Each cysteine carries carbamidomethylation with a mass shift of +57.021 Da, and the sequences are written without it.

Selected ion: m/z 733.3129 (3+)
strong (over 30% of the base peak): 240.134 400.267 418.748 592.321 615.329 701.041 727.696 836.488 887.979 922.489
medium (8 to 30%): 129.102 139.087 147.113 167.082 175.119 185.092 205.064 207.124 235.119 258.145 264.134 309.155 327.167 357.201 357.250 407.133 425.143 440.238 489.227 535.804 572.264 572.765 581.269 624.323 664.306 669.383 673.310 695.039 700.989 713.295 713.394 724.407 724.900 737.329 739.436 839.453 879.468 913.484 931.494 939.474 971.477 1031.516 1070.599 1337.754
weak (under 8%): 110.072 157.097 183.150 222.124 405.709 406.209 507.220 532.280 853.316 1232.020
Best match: M[Oxidation]GPSSSPIPS[Phospho]PSPS[Phospho]PTDPKR
Assignment confidence: tentative, 55%
Other contenders: M[Oxidation]GPSSS[Phospho]PIPSPSPS[Phospho]PTDPKR (doubtful, 20%); M[Oxidation]GPS[Phospho]SSPIPSPSPS[Phospho]PTDPKR (doubtful, 5%); M[Oxidation]GPSS[Phospho]SPIPSPSPS[Phospho]PTDPKR (doubtful, 5%); none of these (doubtful, 15%)
From protein: Protein kinase C gamma type (PRKCG, P05129)
Protein positions: 317-336
Protein's organism: Homo sapiens
Annotated peaks (top candidate): 175.119 y(1); 205.064 b(2); 357.201 y(6)^2+; 400.267 y(3); 440.238 y(8)-H3PO4^2+; 489.227 y(8)^2+; 532.280 y(10)-H3PO4^2+; 572.264 y(10)-H2O^2+; 572.765 y(10)-H2O^2+ M+1; 581.269 y(10)^2+; 664.306 y(12)-H3PO4^2+; 713.295 y(12)^2+; 713.394 y(6); 879.468 y(8)-H3PO4

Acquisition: Source species: Homo sapiens. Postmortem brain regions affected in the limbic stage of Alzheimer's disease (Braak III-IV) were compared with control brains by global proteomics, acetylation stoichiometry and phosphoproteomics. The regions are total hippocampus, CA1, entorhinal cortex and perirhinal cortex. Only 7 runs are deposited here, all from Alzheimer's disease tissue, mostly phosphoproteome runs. Experimental condition: material: brain tissue, entorhinal cortex; clinical group: Alzheimer's disease (Braak stage III-IV); extract: Fe(III)-IMAC phosphopeptide enrichment. Digestion protease: trypsin. Instrument: Q Exactive HF; fragmentation: HCD.